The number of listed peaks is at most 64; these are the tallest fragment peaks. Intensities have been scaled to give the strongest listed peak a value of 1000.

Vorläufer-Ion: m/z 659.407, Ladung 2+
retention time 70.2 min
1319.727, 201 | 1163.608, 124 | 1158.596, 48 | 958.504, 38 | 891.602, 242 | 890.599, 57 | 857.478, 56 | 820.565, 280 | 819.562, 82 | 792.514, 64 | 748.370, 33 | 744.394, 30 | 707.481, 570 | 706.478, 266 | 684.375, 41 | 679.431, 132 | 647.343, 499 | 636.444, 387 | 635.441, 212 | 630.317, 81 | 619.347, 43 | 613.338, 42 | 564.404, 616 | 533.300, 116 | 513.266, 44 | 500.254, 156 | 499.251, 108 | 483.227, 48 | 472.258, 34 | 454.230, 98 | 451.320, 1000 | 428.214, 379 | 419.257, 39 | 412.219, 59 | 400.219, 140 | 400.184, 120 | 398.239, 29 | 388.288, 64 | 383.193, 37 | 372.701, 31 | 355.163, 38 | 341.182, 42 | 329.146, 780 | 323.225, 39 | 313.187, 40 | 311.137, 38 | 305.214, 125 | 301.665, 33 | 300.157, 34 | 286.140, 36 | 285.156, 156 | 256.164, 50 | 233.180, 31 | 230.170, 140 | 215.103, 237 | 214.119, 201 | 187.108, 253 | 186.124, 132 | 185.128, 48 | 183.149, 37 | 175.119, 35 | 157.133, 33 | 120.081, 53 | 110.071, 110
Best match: DVNVAIAAIK(+304.21) [confident]
Modifications: a TMTpro tag on K10
Chemical formula: C53[13C]7H105N13[15N]2O17
Calculated mass: 1316.7988 Da
Neutral mass: 1316.799 Da
Order taken from the database: D1-V2
Explained peaks: 157.133 -> internal AI-CO | 185.128 -> internal AI | 186.124 -> internal VN-CO | 187.108 -> a2 | 214.119 -> internal VN | 215.103 -> b2 | 256.164 -> internal AIA | 285.156 -> internal NVA | 305.214 -> intact tag | 311.137 -> b3-H2O | 313.187 -> internal VNV | 329.146 -> b3 | 398.239 -> internal NVAI | 400.219 -> a4 | 428.214 -> b4 | 451.320 -> y1 | 499.251 -> b5 | 564.404 -> y2 | 635.441 -> y3 | 706.478 -> y4 | 819.562 -> y5 | 890.599 -> y6

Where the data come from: The sample analysed here came from Rattus norvegicus. Conditions of this sample: material: hippocampus; time: young adult (8 weeks old at start); tmt mix: ethanol gavage and water gavage rats; fraction: 23. Digestion of the proteins employed trypsin. The experiment used Q Exactive HF as its mass spectrometer.